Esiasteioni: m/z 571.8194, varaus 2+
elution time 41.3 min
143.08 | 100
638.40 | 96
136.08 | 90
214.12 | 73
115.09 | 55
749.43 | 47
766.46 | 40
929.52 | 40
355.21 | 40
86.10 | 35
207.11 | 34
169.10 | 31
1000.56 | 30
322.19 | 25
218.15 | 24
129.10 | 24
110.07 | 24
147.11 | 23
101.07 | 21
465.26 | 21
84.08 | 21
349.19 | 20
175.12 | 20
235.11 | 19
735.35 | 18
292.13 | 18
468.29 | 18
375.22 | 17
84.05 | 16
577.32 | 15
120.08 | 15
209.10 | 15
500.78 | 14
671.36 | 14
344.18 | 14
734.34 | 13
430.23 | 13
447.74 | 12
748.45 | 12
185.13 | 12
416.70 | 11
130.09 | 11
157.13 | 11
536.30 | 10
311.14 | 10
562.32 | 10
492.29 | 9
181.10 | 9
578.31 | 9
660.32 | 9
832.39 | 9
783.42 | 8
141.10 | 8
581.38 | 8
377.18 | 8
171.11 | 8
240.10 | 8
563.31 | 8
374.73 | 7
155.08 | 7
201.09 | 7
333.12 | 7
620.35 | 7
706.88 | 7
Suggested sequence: AAAYQGLLHAK
P(correct): 0.99
Other contenders: nothing close
PTMs: none; Error: -0.1 ppm; Bond coverage: 10 of 10; Order not fixed by the main ion series: none
What each peak is:
| m/z | ion |
|---|---|
| 84.05 | immonium Q-NH3 |
| 84.08 | immonium K-NH3 |
| 86.10 | immonium L/I |
| 101.07 | immonium Q |
| 110.07 | immonium H |
| 115.09 | a2 |
| 129.10 | y1-H2O |
| 130.09 | y1-NH3 |
| 136.08 | immonium Y |
| 143.08 | b2 |
| 147.11 | y1 |
| 171.11 | internal GL |
| 207.11 | internal AY-CO |
| 209.10 | internal HA |
| 214.12 | b3 |
| 218.15 | y2 |
| 235.11 | internal AY |
| 292.13 | internal YQ |
| 322.19 | internal LHA |
| 349.19 | a4 |
| 355.21 | y3 |
| 375.22 | y7-NH3²⁺ |
| 377.18 | b4 |
| 465.26 | y8²⁺ |
| 468.29 | y4 |
| 500.78 | y9²⁺ |
| 536.30 | y10²⁺ |
| 563.31 | p-NH3²⁺ |
| 581.38 | y5 |
| 638.40 | y6 |
| 749.43 | y7-NH3 |
| 766.46 | y7 |
| 929.52 | y8 |
| 1000.56 | y9 |

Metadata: The origin of the sample is Methylocystis hydrogenophila. Conditions of this sample: strain: SC2; material: cells. Digestion was done with trypsin. The spectra were recorded on Q Exactive.